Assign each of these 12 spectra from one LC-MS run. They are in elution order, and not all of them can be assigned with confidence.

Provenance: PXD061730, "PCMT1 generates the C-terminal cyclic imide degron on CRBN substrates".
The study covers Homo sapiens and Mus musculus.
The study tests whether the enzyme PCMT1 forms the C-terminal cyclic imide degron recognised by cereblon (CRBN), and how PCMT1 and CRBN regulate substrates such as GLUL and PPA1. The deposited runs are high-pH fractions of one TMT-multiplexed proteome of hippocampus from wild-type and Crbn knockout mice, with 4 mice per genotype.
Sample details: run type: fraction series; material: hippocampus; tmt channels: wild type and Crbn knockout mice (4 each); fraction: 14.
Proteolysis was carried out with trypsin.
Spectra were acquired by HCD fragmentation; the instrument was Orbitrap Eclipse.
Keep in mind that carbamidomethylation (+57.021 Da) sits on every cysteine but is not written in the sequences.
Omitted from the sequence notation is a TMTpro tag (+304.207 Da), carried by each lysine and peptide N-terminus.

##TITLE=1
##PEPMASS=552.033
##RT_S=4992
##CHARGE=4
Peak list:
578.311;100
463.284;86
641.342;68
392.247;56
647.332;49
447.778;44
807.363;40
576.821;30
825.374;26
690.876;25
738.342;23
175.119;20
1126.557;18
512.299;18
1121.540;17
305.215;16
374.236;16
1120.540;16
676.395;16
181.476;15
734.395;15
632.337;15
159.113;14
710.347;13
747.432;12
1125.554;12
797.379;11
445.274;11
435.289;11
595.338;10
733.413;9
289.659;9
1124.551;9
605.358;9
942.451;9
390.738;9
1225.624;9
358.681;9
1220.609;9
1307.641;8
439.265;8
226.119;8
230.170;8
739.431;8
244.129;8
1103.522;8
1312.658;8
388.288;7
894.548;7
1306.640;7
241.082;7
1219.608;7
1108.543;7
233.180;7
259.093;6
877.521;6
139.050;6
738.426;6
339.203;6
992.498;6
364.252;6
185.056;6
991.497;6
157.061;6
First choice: SADCSVEEEPW(+3.99)KR
Reliability: probable
Labelled peaks:
ion	m/z
y1	175.12
int EE-H2O	241.08
int EE	259.09
cleaved tag	305.22
a1	364.25
y3-NH3^2+	390.74
b1	392.25
a2	435.29
y4-NH3^2+	439.27
b2-H2O	445.27
y4^2+	447.78
b2	463.28
y5^2+	512.30
y6^2+	576.82
b3	578.31
y7-H2O^2+	632.34
y7^2+	641.34
y8^2+	690.88
a4	710.35
y9^2+	734.40
b4	738.34
a5	797.38
b5-H2O	807.36
b5	825.37
y4-NH3	877.52
y4	894.55

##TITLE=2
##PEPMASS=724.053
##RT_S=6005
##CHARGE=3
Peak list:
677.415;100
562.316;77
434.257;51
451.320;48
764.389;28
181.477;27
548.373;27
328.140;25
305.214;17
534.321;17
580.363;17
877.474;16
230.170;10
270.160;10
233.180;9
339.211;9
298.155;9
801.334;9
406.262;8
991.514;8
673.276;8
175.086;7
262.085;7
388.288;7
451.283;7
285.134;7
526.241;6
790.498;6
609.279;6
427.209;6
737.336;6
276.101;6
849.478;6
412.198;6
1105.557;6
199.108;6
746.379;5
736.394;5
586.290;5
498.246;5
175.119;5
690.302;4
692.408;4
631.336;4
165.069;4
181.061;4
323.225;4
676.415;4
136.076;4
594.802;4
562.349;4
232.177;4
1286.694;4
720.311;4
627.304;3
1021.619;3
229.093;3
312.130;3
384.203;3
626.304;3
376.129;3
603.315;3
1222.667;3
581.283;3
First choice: EQW(+15.99)LNNM(+15.99)QIPEK
Reliability: probable
Labelled peaks:
ion	m/z
int NN	229.09
int NM(+15.99)	262.09
int M(+15.99)Q	276.10
cleaved tag	305.21
y3^2+	339.21
int NNM(+15.99)	376.13
a1	406.26
b1	434.26
y1	451.32
a2	534.32
b2	562.32
y2-H2O	562.35
y2	580.36
y3	677.42
a3	736.39
b3-H2O	746.38
b3	764.39
y4	790.50
a4	849.48
b4	877.47
b5	991.51
b6	1105.56

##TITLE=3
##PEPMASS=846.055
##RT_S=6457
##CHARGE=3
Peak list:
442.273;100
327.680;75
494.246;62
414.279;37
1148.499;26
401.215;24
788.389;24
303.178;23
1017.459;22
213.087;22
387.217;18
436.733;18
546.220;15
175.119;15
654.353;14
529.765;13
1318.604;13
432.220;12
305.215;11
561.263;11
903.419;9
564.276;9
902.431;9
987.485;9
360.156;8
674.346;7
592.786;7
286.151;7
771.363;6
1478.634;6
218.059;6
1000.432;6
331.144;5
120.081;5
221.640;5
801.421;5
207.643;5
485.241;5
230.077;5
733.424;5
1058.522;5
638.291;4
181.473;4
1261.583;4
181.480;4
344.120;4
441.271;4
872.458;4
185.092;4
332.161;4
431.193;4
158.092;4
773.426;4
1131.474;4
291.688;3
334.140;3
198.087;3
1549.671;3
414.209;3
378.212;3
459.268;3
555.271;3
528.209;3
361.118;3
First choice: HPDFADACGLMNN(+0.98)NIEEQR
Reliability: probable
Alternative assignments: HPDFADACGLMN(+0.98)NNIEEQR (unlikely)
These differ only in where the modification sits.
Labelled peaks (top candidate):
ion	m/z
imm F	120.08
y1-NH3	158.09
y1	175.12
int PD-CO	185.09
int PD	213.09
int CG	218.06
b1^2+	221.64
int NN(+0.98)	230.08
y2-NH3	286.15
y2	303.18
cleaved tag	305.22
b3^2+	327.68
int CGL	331.14
int DFA	334.14
int NN(+0.98)N	344.12
int PDF	360.16
int MNN(+0.98)	361.12
b4^2+	401.22
y3-H2O	414.21
a1	414.28
int PDFA	431.19
y3	432.22
b5^2+	436.73
b1	442.27
b6-H2O^2+	485.24
b6^2+	494.25
b7^2+	529.77
int PDFAD	546.22
y4	561.26
b9^2+	638.29
b3	654.35
y5	674.35
y6-NH3	771.36
a4	773.43
y6	788.39
b4	801.42
b5	872.46
y7	903.42
b6	987.49
y8-NH3	1000.43
y8	1017.46
b7	1058.52
y9-NH3	1131.47
y9	1148.50
y10	1261.58
y11	1318.60
y12	1478.63
y13	1549.67

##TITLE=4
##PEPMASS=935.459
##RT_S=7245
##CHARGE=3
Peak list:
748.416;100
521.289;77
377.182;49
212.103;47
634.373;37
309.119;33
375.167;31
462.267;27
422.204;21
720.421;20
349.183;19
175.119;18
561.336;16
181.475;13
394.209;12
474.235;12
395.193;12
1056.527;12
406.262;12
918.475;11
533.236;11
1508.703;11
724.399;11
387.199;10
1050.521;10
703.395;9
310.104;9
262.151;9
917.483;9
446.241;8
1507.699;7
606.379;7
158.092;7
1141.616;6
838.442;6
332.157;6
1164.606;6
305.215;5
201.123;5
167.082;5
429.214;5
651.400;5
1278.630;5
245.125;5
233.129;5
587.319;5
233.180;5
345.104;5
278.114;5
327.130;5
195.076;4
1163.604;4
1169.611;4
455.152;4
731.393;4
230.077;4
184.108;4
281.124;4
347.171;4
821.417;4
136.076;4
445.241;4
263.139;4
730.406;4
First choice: TDLNPD(-18.01)NLQGGDDLDPNYVLSSR
Reliability: probable
Labelled peaks:
ion	m/z
imm Y	136.08
y1-NH3	158.09
int PD(-18.01)-CO	167.08
y1	175.12
int NP-CO	184.11
int PD(-18.01)	195.08
int LS	201.12
int NP	212.10
int GGD	230.08
y2-NH3	245.13
y2	262.15
int YV	263.14
int NY	278.11
cleaved tag	305.22
int NPD(-18.01)	309.12
int DPN	327.13
y3-NH3	332.16
int GGDD	345.10
y3	349.18
int PNY	375.17
int NYV	377.18
b1	406.26
int LNPD(-18.01)	422.20
y4-NH3	445.24
y4	462.27
int PNYV	474.24
b2	521.29
y5	561.34
int PNYVL	587.32
a3	606.38
b3	634.37
a4	720.42
y6	724.40
b4-H2O	730.41
b4-NH3	731.39
b4	748.42
y7-NH3	821.42
y7	838.44
y8-H2O	917.48
y8-NH3	918.48
y9	1050.52
b7	1056.53
a8	1141.62
y10	1163.60
y10 13C	1164.61
b8	1169.61
y11	1278.63
y14	1507.70
y14 13C	1508.70

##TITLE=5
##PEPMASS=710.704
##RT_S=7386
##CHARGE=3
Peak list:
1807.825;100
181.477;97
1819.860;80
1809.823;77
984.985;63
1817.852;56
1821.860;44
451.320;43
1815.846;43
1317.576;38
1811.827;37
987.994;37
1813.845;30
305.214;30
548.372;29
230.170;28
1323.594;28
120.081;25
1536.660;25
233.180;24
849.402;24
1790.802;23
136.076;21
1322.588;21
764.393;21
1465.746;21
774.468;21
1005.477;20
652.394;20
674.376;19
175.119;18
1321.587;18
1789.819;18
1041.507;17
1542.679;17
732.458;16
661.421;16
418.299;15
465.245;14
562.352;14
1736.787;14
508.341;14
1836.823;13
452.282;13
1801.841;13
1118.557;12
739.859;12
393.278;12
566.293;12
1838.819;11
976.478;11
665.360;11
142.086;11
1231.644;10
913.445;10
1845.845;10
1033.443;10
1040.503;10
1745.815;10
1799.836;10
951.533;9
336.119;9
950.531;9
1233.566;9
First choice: CTVSFLLSEDGSGK with a sodium ion in place of a proton (+21.982 Da); the site is not settled
Reliability: possible
Labelled peaks:
ion	m/z
imm F	120.08
cleaved tag	305.21
y1	451.32
b1	465.25
y2	508.34
b2	566.29
y4	652.39
b3	665.36
y7	1005.48
y8	1118.56
y9	1231.64
y11	1465.75

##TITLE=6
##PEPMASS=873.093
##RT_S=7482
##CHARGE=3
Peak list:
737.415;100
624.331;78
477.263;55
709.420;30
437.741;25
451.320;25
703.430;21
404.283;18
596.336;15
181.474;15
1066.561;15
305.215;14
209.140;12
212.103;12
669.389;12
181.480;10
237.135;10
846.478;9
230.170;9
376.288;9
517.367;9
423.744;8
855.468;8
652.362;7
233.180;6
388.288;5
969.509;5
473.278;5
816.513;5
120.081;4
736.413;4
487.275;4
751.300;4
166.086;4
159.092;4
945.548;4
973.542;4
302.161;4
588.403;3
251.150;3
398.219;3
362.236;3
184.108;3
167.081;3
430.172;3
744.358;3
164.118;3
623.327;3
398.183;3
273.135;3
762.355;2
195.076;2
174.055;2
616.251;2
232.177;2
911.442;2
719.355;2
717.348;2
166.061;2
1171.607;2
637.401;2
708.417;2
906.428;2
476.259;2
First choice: GDFIHVM(+15.99)DNSDPNWW(+31.99)K
Reliability: probable
Alternative assignments: GDFIHVM(+15.99)DNSDPNW(+31.99)WK (unlikely)
These differ only in where the modification sits.
Labelled peaks (top candidate):
ion	m/z
imm F	120.08
imm W	159.09
int PN-CO	184.11
int HV-CO	209.14
int PN	212.10
int HV	237.14
int IH	251.15
cleaved tag	305.22
b1	362.24
int PNW	398.18
int FIH	398.22
b5^2+	437.74
y1	451.32
b2	477.26
b6^2+	487.28
a3	596.34
int PNWW(+31.99)	616.25
b3	624.33
y2-NH3	652.36
y2	669.39
a4	709.42
b4	737.42
y3	855.47
a6	945.55
y4	969.51
b6	973.54
y5	1066.56
b8-CH4SO	1171.61

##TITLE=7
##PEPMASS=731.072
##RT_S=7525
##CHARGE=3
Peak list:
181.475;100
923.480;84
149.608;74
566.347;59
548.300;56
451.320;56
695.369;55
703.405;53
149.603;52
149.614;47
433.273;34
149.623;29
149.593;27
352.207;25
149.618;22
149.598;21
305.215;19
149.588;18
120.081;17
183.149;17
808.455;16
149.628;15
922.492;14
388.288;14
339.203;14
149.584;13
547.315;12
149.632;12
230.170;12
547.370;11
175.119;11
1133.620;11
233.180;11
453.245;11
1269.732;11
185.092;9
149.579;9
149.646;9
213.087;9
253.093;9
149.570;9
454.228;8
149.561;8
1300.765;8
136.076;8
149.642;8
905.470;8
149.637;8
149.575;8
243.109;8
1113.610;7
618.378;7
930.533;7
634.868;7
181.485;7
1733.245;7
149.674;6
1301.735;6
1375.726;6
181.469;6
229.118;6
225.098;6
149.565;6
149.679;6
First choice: QN(+0.98)FIDPLQNLHDK
Reliability: confident
Labelled peaks:
ion	m/z
imm F	120.08
cleaved tag	305.22
int PLQ	339.20
y3^2+	352.21
b1	433.27
y1	451.32
int PLQN	453.25
int DPLQ	454.23
b2	548.30
y2	566.35
y8^2+	634.87
b3	695.37
y3	703.41
b4	808.46
b5-H2O	905.47
b5	923.48
y5	930.53
b7	1133.62
b9	1375.73

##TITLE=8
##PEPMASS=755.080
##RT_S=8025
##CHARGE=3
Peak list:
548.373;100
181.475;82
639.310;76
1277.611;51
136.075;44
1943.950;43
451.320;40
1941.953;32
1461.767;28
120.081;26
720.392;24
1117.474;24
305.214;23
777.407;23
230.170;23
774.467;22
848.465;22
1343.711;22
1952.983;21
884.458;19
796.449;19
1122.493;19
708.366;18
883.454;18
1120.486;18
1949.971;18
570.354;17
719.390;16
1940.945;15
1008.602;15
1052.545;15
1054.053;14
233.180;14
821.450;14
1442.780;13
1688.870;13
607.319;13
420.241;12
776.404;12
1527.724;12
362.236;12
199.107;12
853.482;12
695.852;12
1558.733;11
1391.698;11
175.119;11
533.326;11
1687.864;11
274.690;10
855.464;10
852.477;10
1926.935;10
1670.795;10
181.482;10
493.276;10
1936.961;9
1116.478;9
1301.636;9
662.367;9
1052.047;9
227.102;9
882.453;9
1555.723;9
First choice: GMNTLVGYDLVPEPK with a sodium ion in place of a proton (+21.982 Da) (unlocalised)
Reliability: probable
Labelled peaks:
ion	m/z
imm Y	136.08
y2^2+	274.69
cleaved tag	305.21
b1	362.24
y1	451.32
b2	493.28
y2	548.37
b3	607.32
b4	708.37
y4	774.47
b5	821.45
b9	1277.61
y9	1343.71
y10	1442.78

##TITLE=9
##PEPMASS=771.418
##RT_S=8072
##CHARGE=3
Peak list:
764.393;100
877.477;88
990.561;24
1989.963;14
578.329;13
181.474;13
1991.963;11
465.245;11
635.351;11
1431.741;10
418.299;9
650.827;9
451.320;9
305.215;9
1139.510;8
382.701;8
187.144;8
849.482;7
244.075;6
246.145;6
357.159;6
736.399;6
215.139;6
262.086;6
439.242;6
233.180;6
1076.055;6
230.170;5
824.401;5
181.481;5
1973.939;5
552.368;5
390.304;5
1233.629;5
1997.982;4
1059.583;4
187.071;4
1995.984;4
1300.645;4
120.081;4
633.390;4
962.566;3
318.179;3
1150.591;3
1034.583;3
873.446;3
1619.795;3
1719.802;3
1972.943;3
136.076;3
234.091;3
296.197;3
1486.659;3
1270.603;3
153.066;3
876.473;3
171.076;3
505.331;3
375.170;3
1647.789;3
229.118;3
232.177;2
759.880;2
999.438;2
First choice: LSQTFPNADFAEITK with a sodium ion in place of a proton (+21.982 Da); the site is not settled
Reliability: possible
Labelled peaks:
ion	m/z
imm F	120.08
cleaved tag	305.22
a1	390.30
b1	418.30
y1	451.32
b2	505.33
y2	552.37
b3	633.39
b9	1300.65
y10	1431.74
a12	1619.80
b12	1647.79

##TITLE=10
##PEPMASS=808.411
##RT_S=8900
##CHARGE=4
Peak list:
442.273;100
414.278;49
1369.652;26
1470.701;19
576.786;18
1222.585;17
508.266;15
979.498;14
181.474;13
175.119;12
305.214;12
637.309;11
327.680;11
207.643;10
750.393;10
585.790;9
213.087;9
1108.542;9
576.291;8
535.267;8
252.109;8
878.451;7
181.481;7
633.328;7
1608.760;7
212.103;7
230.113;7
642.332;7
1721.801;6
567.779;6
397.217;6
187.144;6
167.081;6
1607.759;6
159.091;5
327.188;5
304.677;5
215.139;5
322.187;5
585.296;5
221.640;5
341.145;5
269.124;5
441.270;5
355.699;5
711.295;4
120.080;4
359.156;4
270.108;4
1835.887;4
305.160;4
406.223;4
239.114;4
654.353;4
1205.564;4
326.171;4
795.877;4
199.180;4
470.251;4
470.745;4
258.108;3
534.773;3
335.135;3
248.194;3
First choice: HPN(+0.98)GTQETILLNHTFNETQIEWFR
Reliability: unlikely
Alternative assignments: HPNGTQ(+0.98)ETILLNHTFNETQIEWFR (unlikely)
These differ only in where the modification sits.
Labelled peaks (top candidate):
ion	m/z
imm F	120.08
imm W	159.09
y1	175.12
int TI-CO	187.14
int TQ-H2O	212.10
int PN(+0.98)	213.09
int TI	215.14
b1^2+	221.64
int TQ	230.11
int HT	239.11
int NH	252.11
int QE	258.11
int PN(+0.98)G	270.11
y2-NH3	305.16
cleaved tag	305.21
y2	322.19
b3^2+	327.68
int TQE-H2O	341.15
int TQE	359.16
a1	414.28
b1	442.27
b6^2+	470.75
y3	508.27
b7^2+	535.27
b8-H2O^2+	576.79
b8^2+	585.79
b9-H2O^2+	633.33
y4	637.31
b9^2+	642.33
b3	654.35
y5	750.39
y12-NH3^2+	795.88
y6	878.45
y7	979.50
y8	1108.54
y9-NH3	1205.56
y9	1222.59
y10	1369.65
y11	1470.70
y12	1607.76
y12 13C	1608.76
y13	1721.80

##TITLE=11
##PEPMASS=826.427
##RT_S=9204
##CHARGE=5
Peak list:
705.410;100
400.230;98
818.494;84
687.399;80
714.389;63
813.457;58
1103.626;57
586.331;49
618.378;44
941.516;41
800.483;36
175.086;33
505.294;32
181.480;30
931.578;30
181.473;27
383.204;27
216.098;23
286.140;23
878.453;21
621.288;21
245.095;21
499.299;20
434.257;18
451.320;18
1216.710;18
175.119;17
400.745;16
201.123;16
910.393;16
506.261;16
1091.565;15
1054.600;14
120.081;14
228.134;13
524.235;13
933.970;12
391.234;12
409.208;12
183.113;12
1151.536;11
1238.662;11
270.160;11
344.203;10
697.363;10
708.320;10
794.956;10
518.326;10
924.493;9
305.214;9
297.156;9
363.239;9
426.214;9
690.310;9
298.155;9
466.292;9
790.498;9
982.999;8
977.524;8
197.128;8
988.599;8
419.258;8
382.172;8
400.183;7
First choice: EALSIIGDINTTTVSTPM(+15.99)PPPVDDSW(+15.99)LQVQSVPAGR
Reliability: possible
Alternative assignments: EALSIIGDINTTTVSTPM(+15.99)PP(+15.99)PVDDSWLQVQSVPAGR (unlikely); EALSIIGDINTTTVSTPM(+15.99)PPP(+15.99)VDDSWLQVQSVPAGR (unlikely); EALSIIGDINTTTVSTPMP(+15.99)PPVDDSW(+15.99)LQVQSVPAGR (unlikely)
These differ only in where the modification sits.
Labelled peaks (top candidate):
ion	m/z
y1	175.12
int LS-H2O	183.11
int PV	197.13
int LS	201.12
int NT	216.10
int IN	228.13
int PM(+15.99)	245.10
int IGD	286.14
cleaved tag	305.21
y4-NH3	383.20
int PPPV	391.23
int GDIN	400.18
y4	400.23
int PPVD	409.21
b1	434.26
y5	499.30
b2	505.29
int PPPVD	506.26
int PPVDD	524.24
y6	586.33
b3	618.38
int PPPVDD	621.29
b4-H2O	687.40
y7-NH3	697.36
b4	705.41
y7	714.39
a5	790.50
b5-H2O	800.48
y8	813.46
b5	818.49
y9-NH3	924.49
b6	931.58
y17^2+	933.97
y9	941.52
b7	988.60
y10	1054.60
b8	1103.63
b9	1216.71
y11-H2O	1238.66

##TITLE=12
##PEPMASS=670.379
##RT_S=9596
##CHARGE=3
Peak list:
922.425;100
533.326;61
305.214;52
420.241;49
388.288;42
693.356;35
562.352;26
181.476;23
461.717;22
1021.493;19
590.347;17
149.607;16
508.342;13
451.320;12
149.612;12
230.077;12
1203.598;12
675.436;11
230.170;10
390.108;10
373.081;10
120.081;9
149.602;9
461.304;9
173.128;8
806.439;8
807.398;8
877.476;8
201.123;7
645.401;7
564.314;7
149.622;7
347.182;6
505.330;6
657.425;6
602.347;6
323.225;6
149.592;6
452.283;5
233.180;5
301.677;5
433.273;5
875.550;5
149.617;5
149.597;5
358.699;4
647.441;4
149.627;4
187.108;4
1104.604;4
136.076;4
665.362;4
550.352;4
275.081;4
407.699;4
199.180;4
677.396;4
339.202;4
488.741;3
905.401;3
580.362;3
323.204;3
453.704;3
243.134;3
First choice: DICNDVLSLLE(-18.01)K
Reliability: likely
Alternative assignments: DICNDVLS(-18.01)LLEK (unlikely)
These differ only in where the modification sits.
Labelled peaks (top candidate):
ion	m/z
int LS-CO	173.13
int LS	201.12
int ND	230.08
int CN	275.08
cleaved tag	305.21
int CND	390.11
b1	420.24
y1	451.32
a2	505.33
b2	533.33
y2	562.35
y3-H2O	657.43
a3	665.36
y3	675.44
b3	693.36
b4	807.40
y5	875.55
b5-NH3	905.40
b5	922.43
b6	1021.49
b8-H2O	1203.60